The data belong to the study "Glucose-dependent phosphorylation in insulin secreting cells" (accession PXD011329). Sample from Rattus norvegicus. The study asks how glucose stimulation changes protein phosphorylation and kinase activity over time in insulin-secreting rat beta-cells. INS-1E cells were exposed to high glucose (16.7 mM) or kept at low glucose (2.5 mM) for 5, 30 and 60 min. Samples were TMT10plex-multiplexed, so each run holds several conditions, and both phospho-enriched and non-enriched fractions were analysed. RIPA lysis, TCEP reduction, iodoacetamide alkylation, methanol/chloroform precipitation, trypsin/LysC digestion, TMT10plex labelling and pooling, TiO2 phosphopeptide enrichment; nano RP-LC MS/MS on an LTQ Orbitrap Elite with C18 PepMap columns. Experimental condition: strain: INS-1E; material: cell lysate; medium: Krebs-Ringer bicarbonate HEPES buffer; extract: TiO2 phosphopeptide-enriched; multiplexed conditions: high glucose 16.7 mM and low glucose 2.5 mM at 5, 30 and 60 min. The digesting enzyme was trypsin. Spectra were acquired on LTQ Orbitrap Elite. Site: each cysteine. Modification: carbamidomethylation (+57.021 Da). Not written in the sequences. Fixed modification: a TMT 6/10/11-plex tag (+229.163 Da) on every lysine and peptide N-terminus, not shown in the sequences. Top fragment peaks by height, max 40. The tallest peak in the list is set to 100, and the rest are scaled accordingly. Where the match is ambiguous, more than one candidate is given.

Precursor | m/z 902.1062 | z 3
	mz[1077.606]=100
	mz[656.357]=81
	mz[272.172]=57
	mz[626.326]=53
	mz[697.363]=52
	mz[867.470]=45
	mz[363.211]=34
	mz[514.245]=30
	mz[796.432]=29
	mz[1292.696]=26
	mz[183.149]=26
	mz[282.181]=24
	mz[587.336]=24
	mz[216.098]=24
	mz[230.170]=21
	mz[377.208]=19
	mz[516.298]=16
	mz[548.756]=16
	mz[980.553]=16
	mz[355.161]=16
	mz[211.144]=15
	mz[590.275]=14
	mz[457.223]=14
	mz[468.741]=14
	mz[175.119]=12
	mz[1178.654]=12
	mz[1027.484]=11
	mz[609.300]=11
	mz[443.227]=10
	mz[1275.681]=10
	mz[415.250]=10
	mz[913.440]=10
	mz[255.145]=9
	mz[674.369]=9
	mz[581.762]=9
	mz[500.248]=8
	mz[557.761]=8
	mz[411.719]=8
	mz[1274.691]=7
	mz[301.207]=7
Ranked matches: {"ANTAS[Phospho]PCNSTVNTPIAVAPQEPR": "firm, 99%"}
Molecular formula: C107[13C]4H184N32[15N]O41PS
Theoretical neutral mass: 2703.2890 Da
Precursor error: +2.9 ppm
Matched intensity: 79%
Cleavages seen: 14 of 22
Species: Rattus norvegicus
Residues whose order the peaks leave open: S5-V11, P19-E21
Identified fragments: 175.119 -> y_1 | 183.149 -> PI-CO internal | 211.144 -> PI internal | 216.098 -> NT internal | 230.170 -> cleaved tag | 255.145 -> y_2-NH3 | 272.172 -> y_2 | 282.181 -> PIA internal | 301.207 -> b_1 | 355.161 -> PQE internal | 415.250 -> b_2 | 516.298 -> b_3 | 587.336 -> b_4 | 609.300 -> y_5-NH3 | 626.326 -> y_5 | 656.357 -> b_5-H3PO4 | 697.363 -> y_6 | 796.432 -> y_7 | 867.470 -> y_8 | 913.440 -> b_7-H3PO4 | 980.553 -> y_9 | 1027.484 -> b_8-H3PO4 | 1077.606 -> y_10 | 1178.654 -> y_11 | 1274.691 -> y_12-H2O | 1275.681 -> y_12-NH3 | 1292.696 -> y_12